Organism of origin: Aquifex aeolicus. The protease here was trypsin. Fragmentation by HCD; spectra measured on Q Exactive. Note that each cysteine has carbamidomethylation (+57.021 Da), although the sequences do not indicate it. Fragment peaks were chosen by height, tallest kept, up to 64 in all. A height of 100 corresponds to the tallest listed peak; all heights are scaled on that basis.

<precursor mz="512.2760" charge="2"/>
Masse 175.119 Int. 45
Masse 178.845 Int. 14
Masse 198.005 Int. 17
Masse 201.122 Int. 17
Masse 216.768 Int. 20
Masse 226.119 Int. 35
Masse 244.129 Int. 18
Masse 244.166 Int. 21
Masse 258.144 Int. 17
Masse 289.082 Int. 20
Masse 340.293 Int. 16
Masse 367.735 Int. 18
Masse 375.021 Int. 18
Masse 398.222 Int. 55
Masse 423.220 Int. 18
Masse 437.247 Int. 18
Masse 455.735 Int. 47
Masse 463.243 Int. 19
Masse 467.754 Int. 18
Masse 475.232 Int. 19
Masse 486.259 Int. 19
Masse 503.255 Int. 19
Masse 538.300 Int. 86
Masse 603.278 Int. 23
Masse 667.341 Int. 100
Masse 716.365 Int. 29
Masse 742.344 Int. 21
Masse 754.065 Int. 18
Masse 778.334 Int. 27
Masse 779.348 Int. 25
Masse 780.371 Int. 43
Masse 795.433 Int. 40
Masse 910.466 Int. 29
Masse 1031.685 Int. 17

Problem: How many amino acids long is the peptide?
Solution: Its length is 8 residues.

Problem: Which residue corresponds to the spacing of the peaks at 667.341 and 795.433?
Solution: Gap 128.092: lysine (K), residue mass 128.095.

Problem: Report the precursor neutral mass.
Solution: The calculation (m/z − 1.00728) × 2 returns 1022.537 Da.

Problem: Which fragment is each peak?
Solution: [(175.119, "y(1) +R"), (437.247, "y(3) +VY"), (538.300, "y(4) +T"), (667.341, "y(5) +E"), (795.433, "y(6) +K"), (398.222, "y(6)²⁺"), (910.466, "y(7) +D"), (455.735, "y(7)²⁺"), (486.259, "b(4)"), (201.122, "a(2)"), (244.129, "internal-DK"), (258.144, "internal-KE")]

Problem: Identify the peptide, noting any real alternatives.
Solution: LDKETVYR, probability 99%

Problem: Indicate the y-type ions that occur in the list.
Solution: y1, y3, y4, y5, y6 and y7.

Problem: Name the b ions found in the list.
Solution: b4.

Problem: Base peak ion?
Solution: The ion y(5) accounts for m/z 667.341: the last 5 residues (ETVYR), charge 1+.